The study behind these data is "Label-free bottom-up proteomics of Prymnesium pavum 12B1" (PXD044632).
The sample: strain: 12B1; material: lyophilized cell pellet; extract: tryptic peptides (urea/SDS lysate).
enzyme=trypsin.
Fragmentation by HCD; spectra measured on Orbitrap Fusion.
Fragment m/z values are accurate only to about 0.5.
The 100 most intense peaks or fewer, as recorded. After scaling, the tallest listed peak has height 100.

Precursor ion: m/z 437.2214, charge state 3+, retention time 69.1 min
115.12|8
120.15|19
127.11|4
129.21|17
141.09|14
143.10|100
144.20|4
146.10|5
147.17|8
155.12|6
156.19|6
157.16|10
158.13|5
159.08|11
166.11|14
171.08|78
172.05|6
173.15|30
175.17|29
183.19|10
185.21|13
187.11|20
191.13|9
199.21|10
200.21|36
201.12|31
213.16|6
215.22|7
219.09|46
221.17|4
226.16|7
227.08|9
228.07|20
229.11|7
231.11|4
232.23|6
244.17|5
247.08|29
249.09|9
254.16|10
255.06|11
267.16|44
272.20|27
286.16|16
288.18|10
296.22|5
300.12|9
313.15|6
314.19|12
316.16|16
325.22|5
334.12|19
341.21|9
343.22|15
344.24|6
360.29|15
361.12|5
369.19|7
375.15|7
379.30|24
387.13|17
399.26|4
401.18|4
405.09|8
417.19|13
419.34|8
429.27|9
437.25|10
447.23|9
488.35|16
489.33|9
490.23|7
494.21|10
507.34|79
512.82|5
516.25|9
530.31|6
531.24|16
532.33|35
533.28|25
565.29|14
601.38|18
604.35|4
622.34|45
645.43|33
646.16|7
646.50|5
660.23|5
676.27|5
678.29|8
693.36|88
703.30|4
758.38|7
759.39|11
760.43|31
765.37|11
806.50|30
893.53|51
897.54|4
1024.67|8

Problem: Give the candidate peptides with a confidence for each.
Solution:
1. VADMSLADFGRK (prob. 99%)

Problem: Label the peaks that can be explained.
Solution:
120.15 → imm F
143.10 → a2
147.17 → y1
171.08 → b2
254.16 → y4 2+
286.16 → b3
300.12 → b6-H2O 2+
343.22 → y3-NH3
360.29 → y3
361.12 → y3 isotope
399.26 → b4-H2O
417.19 → b4
447.23 → y8 2+
507.34 → y4
512.82 → y9 2+
604.35 → y5-H2O
622.34 → y5
693.36 → y6
806.50 → y7
893.53 → y8
1024.67 → y9

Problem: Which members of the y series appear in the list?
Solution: y1, y3, y4, y5, y6, y7, y8 and y9.